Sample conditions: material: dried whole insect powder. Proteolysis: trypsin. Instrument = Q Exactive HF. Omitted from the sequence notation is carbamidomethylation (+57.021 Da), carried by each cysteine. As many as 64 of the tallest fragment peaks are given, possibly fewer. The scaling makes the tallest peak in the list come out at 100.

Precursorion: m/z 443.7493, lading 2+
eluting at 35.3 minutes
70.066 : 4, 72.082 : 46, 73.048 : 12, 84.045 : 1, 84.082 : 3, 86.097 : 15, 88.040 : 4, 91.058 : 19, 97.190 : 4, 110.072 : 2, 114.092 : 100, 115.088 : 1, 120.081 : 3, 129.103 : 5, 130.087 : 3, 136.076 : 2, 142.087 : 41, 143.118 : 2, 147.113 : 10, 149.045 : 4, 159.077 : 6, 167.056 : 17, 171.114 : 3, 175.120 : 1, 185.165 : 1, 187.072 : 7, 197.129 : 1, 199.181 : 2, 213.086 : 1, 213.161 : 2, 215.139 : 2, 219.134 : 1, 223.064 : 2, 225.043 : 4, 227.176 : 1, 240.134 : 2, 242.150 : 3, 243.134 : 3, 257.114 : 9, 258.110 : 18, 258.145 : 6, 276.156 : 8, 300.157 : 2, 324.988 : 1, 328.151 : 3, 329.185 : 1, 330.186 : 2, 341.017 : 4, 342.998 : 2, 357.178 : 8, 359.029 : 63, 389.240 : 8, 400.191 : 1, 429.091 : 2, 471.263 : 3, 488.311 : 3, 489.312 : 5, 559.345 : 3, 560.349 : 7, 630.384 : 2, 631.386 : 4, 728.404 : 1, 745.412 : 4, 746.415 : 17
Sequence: [Acetyl]-VDAAVLEK
Confidence: 0.99
Not ruled out: none found
Formula: C39H67N9O14; Precursor neutral mass: 885.484 Da; Order taken from the database: none
Interpreted peaks: 147.113 -> y1 +K | 276.156 -> y2 +E | 389.240 -> y3 +L | 488.311 -> y4 +V | 559.345 -> y5 +A | 630.384 -> y6 +A | 745.412 -> y7 +D | 142.087 -> b1 +[Acetyl]-V | 257.114 -> b2 +D | 328.151 -> b3 +A | 129.103 -> y1-H2O | 130.087 -> y1-NH3 | 258.145 -> y2-H2O | 114.092 -> a1 | 300.157 -> a3 | 143.118 -> internal-AV-CO | 159.077 -> internal-DA-CO | 171.114 -> internal-AV | 185.165 -> internal-VL-CO | 187.072 -> internal-DA | 213.161 -> internal-VL | 215.139 -> internal-LE-CO | 242.150 -> internal-AAV | 243.134 -> internal-LE | 258.110 -> internal-DAA | 357.178 -> internal-DAAV | 72.082 -> Imm-V | 84.045 -> Imm-E-H2O | 84.082 -> Imm-K-NH3 | 86.097 -> Imm-L/I | 88.040 -> Imm-D